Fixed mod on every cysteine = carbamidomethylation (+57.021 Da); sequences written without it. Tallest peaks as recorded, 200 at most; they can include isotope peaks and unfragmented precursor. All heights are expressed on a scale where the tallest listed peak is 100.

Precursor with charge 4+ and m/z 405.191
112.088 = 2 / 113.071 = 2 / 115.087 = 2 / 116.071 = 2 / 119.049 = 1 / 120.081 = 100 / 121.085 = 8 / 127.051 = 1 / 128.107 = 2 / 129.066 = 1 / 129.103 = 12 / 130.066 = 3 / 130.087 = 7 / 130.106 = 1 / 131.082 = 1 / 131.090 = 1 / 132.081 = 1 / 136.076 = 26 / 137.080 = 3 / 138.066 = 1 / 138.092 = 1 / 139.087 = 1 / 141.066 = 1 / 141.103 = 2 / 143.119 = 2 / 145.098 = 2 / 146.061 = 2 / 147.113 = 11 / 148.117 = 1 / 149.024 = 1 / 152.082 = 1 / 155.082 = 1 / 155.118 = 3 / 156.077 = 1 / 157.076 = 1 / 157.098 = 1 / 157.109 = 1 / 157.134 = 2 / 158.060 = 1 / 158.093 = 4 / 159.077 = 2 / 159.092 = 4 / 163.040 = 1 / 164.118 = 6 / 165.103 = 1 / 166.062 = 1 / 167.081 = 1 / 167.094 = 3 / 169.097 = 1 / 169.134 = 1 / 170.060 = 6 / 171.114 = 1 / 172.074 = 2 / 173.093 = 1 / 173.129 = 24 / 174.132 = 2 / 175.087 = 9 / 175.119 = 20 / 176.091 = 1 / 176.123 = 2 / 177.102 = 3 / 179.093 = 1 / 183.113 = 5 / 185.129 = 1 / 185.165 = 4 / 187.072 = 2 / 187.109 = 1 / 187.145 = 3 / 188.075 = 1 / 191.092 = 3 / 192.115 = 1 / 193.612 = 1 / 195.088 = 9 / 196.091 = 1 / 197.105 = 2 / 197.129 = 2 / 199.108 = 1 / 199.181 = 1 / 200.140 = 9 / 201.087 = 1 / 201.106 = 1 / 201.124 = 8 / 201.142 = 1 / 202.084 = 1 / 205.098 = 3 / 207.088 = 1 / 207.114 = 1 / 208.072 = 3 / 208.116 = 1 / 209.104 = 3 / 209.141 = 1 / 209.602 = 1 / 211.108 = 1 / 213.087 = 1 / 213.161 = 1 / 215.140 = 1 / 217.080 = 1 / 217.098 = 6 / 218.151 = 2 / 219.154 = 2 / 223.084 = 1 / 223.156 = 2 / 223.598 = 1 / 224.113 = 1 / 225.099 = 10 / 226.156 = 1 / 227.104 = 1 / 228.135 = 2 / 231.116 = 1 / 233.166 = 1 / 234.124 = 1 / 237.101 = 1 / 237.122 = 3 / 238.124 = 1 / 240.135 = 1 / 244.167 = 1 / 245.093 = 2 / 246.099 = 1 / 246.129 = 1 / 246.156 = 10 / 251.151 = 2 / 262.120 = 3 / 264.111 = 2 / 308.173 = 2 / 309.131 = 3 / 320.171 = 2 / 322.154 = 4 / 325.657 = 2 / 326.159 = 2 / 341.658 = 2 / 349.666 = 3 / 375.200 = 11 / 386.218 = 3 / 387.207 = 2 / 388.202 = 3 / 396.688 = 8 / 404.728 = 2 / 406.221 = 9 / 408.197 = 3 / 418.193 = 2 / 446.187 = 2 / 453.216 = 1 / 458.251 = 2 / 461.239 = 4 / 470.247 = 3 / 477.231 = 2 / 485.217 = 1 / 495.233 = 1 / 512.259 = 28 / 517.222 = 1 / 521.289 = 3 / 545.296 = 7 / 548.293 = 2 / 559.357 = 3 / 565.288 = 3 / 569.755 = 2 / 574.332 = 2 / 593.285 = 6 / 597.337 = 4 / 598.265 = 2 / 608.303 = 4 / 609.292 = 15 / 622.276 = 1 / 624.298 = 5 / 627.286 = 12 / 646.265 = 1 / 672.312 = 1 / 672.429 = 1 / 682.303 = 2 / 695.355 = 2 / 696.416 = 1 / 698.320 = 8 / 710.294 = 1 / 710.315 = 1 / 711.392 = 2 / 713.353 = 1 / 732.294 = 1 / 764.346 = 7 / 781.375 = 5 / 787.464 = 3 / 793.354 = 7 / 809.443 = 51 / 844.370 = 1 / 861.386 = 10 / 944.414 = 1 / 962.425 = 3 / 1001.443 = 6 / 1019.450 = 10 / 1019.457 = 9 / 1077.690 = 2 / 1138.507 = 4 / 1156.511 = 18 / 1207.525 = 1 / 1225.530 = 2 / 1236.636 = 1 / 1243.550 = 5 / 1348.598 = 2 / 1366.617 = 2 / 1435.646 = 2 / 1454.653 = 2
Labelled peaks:
* 112.088 = R-NH3 immonium
* 120.081 = F immonium
* 121.085 = F immonium isotope
* 131.082 = internal GT-CO
* 136.076 = Y immonium
* 137.080 = Y immonium isotope
* 141.066 = internal GT-H2O
* 157.109 = y1-H2O
* 158.093 = y1-NH3
* 159.077 = internal GT
* 167.094 = internal HG-CO
* 173.093 = internal EA-CO
* 173.129 = internal LS-CO
* 174.132 = internal LS-CO isotope
* 175.119 = y1
* 176.123 = y1 isotope
* 183.113 = internal LS-H2O
* 187.072 = internal AD
* 188.075 = internal AD isotope
* 195.088 = internal HG
* 196.091 = internal HG isotope
* 197.105 = internal SH-CO
* 200.140 = internal NL-CO
* 201.087 = internal EA
* 201.124 = internal LS
* 207.088 = internal SH-H2O
* 225.099 = internal SH
* 228.135 = internal NL
* 234.124 = a2
* 245.093 = b2-NH3
* 246.156 = y2
* 262.120 = b2
* 349.666 = y6++
* 375.200 = b3
* 495.233 = y4-NH3
* 512.259 = y4
* 569.755 = y10-H2O++
* 622.276 = b11++
* 627.286 = y5
* 698.320 = y6
* 844.370 = y7-NH3
* 861.386 = y7
* 944.414 = y8-H2O
* 962.425 = y8
* 1001.443 = y9-H2O
* 1019.457 = y9
* 1138.507 = y10-H2O
* 1156.511 = y10
* 1225.530 = b11-H2O
* 1243.550 = b11
Sequence: FNLSHGTYADHEAR, 0.99
Modifications: none
Molecular formula: C70H100N22O23
Monoisotopic mass: 1616.7332 Da
Share of listed intensity explained: 50%
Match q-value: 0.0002
Source protein: Pyruvate kinase (pyk2, A0ABY3Z8J8)
Protein positions: 33-46
Organism: Streptomyces rimosus
Precursor neutral mass: 1616.735 Da
Stretches of unproven order: F1-N2

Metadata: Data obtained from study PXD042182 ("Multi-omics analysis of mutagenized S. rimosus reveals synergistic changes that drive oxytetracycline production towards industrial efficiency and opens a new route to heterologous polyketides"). The analysed material came from Streptomyces rimosus subsp. rimosus. Experimental condition: material: cells. Digested with trypsin. Mass spectrometer used: Q Exactive HF. Where isotope peaks gave a fragment's charge, it was converted to its singly charged m/z.